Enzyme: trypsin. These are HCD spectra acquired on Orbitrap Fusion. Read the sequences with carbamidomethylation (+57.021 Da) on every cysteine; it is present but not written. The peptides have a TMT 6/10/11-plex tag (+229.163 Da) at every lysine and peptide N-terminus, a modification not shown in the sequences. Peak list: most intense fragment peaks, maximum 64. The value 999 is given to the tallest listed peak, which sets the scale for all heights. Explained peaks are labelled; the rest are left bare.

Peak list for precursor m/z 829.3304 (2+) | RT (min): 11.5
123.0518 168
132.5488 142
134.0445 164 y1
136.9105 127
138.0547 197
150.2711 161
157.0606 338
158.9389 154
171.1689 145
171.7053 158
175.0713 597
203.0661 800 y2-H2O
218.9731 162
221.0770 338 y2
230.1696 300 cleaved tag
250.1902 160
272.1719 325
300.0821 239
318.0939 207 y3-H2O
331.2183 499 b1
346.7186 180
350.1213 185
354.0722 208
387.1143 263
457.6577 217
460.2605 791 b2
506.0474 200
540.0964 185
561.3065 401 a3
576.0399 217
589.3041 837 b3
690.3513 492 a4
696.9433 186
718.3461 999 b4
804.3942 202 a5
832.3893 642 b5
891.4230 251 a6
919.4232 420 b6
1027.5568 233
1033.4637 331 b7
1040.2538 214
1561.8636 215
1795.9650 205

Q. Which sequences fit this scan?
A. TEEENSNSDSDSD
Match confidence: 99%